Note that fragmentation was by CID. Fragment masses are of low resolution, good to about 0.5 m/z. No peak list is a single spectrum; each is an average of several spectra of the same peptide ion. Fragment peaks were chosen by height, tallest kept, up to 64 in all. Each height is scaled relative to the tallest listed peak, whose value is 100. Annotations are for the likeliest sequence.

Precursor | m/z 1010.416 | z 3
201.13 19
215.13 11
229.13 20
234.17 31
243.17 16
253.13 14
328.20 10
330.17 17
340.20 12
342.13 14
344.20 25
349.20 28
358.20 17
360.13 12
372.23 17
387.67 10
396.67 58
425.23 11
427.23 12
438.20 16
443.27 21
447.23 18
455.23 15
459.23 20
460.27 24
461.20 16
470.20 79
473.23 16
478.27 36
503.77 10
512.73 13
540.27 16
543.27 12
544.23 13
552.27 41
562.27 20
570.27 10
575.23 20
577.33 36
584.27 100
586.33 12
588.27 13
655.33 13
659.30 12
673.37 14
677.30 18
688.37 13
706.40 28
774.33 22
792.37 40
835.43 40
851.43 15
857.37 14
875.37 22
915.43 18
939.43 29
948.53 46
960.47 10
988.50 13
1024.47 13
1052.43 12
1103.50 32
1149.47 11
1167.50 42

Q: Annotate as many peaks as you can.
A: 234.17 y2, 253.13 b2, 349.20 y3, 396.67 b7(2+), 447.23 b4, 460.27 y4-H2O, 470.20 b8(2+), 478.27 y4, 544.23 b5-H2O, 562.27 b5, 577.33 y5, 584.27 b10(2+), 659.30 b6-H2O, 677.30 b6, 688.37 y6-H2O, 706.40 y6, 774.33 b7-H2O, 792.37 b7, 835.43 y7, 875.37 y15(2+), 939.43 b8, 948.53 y8, 1024.47 a9, 1052.43 b9, 1149.47 b10-H2O, 1167.50 b10

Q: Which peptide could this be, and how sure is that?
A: HDGHDDDM(+15.99)IDIEDDLDDVIEEVEDSK, 0.99

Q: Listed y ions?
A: y2, y3, y4, y5, y6, y7, y8 and y15.

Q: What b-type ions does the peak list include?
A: b2, b4, b5, b6, b7, b8, b9 and b10.